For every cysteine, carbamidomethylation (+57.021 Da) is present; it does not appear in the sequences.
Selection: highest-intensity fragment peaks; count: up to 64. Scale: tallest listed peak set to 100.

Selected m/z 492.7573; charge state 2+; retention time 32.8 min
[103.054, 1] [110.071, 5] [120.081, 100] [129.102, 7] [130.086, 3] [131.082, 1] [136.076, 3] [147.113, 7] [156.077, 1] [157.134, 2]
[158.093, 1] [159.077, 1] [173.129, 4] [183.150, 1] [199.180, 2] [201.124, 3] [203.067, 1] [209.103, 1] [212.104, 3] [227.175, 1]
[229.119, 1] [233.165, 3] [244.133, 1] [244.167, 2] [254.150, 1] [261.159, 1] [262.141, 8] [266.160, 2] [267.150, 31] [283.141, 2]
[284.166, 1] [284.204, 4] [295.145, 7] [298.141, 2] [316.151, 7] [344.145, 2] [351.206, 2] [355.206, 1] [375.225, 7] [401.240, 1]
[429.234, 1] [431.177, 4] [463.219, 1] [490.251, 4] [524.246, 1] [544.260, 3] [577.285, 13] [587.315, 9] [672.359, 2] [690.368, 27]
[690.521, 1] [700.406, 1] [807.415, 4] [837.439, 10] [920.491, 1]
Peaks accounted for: 147.113 is y1, 262.141 is y2, 375.225 is y3, 490.251 is y4, 577.285 is y5, 690.368 is y6, 837.439 is y7, 295.145 is b2, 129.102 is y1-H2O, 130.086 is y1-NH3, 244.133 is y2-H2O, 672.359 is y6-H2O, 267.150 is a2, 173.129 is internal LS-CO, 201.124 is internal LS, 203.067 is internal SD, 229.119 is internal DL, 233.165 is internal FL-CO, 261.159 is internal FL, 298.141 is internal LSD-H2O, 316.151 is internal LSD, 344.145 is internal DLD, 429.234 is internal LSDL, 431.177 is internal SDLD, 463.219 is internal FLSD, 120.081 is imm(F)
Call: FFLSDLDK [0.99]
Mods: none
Calculated mass: 983.4964 Da
Cleavages seen: 7 of 7
Measured neutral mass: 983.500 Da
Order not fixed by the main ion series: none

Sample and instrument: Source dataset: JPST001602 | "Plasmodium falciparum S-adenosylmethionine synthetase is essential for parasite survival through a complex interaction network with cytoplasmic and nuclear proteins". The sample: organism: Plasmodium falciparum; strain: NF54; extract: streptavidin pull-down of biotinylated proteins; method: nanoLC-MS/MS Orbitrap Exploris 480 DDA positive mode. Proteolysis: trypsin. Fragmented using HCD.